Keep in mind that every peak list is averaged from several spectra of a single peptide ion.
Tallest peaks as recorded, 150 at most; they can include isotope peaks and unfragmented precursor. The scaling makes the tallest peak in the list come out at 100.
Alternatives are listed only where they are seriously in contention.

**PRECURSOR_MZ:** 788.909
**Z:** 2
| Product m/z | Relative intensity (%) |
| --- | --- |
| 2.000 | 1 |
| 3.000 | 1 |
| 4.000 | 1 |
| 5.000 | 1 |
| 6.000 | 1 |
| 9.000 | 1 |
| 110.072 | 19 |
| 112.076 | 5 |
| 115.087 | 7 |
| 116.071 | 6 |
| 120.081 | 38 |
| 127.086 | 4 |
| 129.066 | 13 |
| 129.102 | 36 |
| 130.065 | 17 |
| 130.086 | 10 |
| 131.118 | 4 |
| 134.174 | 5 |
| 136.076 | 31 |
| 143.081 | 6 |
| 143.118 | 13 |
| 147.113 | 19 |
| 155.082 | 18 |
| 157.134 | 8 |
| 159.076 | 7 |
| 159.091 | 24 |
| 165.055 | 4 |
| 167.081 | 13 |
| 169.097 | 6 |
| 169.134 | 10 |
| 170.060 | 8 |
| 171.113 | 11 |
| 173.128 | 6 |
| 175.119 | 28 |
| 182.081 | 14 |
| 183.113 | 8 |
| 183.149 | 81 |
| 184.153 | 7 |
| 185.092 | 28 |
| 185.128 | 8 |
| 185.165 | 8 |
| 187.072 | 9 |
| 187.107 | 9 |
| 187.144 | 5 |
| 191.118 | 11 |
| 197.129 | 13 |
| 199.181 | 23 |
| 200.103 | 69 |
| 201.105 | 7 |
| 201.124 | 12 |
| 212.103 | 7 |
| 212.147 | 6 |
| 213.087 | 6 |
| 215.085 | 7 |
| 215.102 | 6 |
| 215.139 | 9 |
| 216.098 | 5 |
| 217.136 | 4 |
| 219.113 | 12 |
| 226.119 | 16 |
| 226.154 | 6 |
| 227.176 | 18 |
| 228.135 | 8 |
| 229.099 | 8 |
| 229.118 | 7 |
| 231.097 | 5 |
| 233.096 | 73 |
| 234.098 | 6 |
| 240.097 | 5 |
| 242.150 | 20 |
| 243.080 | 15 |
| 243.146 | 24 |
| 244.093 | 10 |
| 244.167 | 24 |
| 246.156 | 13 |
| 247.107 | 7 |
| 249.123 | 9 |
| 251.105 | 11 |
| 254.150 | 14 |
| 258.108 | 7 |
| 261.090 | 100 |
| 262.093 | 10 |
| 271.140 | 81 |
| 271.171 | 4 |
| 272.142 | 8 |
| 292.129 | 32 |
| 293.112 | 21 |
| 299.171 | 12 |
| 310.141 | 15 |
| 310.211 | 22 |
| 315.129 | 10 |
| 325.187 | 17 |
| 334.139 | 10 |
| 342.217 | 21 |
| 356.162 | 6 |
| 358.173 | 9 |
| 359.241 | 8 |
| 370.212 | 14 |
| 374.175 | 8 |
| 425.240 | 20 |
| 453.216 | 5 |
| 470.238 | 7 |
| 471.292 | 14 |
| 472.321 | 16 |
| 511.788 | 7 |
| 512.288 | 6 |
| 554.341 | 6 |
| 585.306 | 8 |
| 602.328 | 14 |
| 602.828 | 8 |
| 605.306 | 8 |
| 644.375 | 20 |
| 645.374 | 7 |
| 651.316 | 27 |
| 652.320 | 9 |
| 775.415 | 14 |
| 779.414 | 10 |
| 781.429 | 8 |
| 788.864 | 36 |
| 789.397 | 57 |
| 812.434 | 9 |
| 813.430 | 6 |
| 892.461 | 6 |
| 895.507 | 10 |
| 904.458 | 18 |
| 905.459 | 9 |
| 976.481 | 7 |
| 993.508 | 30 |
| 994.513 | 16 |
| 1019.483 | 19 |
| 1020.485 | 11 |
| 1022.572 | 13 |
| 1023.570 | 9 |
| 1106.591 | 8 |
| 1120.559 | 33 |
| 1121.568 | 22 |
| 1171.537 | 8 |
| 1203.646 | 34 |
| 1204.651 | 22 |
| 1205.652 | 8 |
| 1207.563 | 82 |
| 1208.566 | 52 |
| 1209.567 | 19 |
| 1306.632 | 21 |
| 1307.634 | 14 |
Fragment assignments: 182.081 y1, 310.141 y2, 651.316 y5, 779.414 y6, 993.508 y8, 1106.591 y9, 1203.646 y10, 602.328 y10²⁺, 261.090 b2, 374.175 b3, 292.129 y2-H2O, 293.112 y2-NH3, 976.481 y8-NH3, 243.080 b2-H2O, 356.162 b3-H2O, 453.216 b4-H2O, 233.096 a2, 310.211 internal PIV, 425.240 internal PIVD, 470.238 internal PMIQ, 136.076 imm. Y, 234.098 a2 13C, 262.093 b2 13C, 602.828 y10²⁺ 13C, 652.320 y5 13C, 994.513 y8 13C, 1204.651 y10 13C, 1205.652 y10 13C2
Putative IDs: {"EMLPIVDKPMIQY": "high, 99%"}
Modifications: none; Formula: C72H117N15O20S2; Calculated mass: 1575.8041 Da; Share of listed intensity explained: 26%; Backbone bonds with an ion: 8 of 12; Order not fixed by the main ion series: E1-M2, V6-D7, P9-I11

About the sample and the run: This sample is of Escherichia coli origin. Fragment ions were generated by HCD.